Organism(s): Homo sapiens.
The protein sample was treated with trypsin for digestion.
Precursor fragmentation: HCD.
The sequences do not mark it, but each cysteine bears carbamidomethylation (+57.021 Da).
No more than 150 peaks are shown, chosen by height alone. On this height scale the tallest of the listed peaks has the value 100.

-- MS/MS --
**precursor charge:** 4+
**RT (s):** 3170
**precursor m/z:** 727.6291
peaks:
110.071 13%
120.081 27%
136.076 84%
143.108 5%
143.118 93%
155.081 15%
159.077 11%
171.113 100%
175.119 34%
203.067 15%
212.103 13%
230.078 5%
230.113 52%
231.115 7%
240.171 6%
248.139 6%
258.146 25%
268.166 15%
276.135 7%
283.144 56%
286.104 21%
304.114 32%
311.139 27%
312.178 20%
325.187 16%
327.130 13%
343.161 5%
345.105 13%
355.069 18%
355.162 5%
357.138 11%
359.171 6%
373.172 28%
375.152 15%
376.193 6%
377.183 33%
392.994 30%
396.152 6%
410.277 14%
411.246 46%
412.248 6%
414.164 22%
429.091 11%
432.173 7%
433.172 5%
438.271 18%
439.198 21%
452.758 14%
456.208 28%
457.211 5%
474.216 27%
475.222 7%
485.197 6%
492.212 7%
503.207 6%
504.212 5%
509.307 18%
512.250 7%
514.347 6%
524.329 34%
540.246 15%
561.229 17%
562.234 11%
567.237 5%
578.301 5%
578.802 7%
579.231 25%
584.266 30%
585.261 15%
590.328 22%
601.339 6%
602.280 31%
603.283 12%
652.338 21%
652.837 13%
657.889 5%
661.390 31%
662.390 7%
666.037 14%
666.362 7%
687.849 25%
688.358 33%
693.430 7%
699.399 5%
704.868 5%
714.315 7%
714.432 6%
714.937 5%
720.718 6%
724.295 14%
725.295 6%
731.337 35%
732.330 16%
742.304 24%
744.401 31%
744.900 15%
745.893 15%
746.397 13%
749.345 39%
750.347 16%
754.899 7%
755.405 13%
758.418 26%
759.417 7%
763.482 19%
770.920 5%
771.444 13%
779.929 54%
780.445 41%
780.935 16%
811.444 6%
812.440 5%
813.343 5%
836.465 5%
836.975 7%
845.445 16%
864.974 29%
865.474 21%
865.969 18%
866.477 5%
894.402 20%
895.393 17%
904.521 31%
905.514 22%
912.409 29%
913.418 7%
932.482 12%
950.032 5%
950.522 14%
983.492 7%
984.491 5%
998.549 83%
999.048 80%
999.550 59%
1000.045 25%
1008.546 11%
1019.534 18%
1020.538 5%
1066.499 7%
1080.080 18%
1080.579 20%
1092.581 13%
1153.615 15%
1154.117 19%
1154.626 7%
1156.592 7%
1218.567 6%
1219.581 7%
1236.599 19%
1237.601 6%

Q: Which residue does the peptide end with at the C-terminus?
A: R (arginine).

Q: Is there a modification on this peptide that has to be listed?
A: No.

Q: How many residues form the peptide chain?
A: The peptide is 27 residues long.

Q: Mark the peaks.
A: 171.113 b2 | 143.118 a2 | 136.076 imm Y | 998.549 y19++ | 999.048 y19++ 13C | 999.550 y19++ 13C2 | 283.144 int. FY-CO | 779.929 y14++ | 230.113 int. TQ | 411.246 y3 | 749.345 b7 | 731.337 b7-H2O | 175.119 y1 | 524.329 y4 | 377.183 int. TQF | 304.114 int. SDT | 904.521 y8 | 744.401 y13++ | 602.280 b6 | 661.390 y5 | 584.266 b6-H2O | 864.974 y16++ | 912.409 b8 | 373.172 b4 | 456.208 b5-H2O | 120.081 imm F | 311.139 int. FY | 474.216 b5 | 1000.045 y19++ 13C3 | 687.849 y12++ | 258.146 b3 | 286.104 int. SDT-H2O | 652.338 y11++ | 865.474 y16++ 13C | 439.198 int. QFY | 894.402 b8-H2O | 312.178 y2 | 1080.579 y20++ 13C | 1154.117 y21++ 13C | 1236.599 b12 | 509.307 int. PGLGLA | 1019.534 y9 | 1080.080 y20++ | 865.969 y16++ 13C2 | 438.271 int. PGLGL | 895.393 b8-NH3 | 325.187 int. PGLG | 732.330 b7-NH3 | 750.347 b7 13C | 585.261 b6-NH3 | 203.067 int. SD | 540.246 int. TQFY | 375.152 int. ASDT | 155.081 int. PG | 268.166 int. PGL | 1153.615 y21++ | 744.900 y13++ 13C | 666.037 y19+++ | 452.758 y8++ | 212.103 int. TQ-H2O | 652.837 y11++ 13C | 110.071 imm H | 603.283 b6 13C | 159.077 int. AS | 492.212 int. DTQF | 475.222 b5 13C | 276.135 int. QF | 1154.626 y21++ 13C2 | 662.390 y5 13C | 1066.499 b10 | 432.173 int. SDTQ | 578.802 y10++ | 913.418 b8 13C | 1156.592 y10 | 231.115 int. TQ 13C | 1219.581 b12-NH3 | 412.248 y3 13C | 1218.567 b12-H2O | 248.139 int. QF-CO | 1237.601 b12 13C | 359.171 int. TQF-H2O | 770.920 y14-H2O++ | 355.162 b4-H2O | 1020.538 y9 13C | 836.465 y15++ | 866.477 y16++ 13C3 | 457.211 b5-H2O 13C | 950.032 y18++

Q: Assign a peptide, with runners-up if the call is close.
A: VASDTQFYPGLGLALAFHDGSVHIVHR
How sure: 99%
Next best: none found

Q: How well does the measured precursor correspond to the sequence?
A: Calculated m/z 727.6280 implies an error of +1.6 ppm.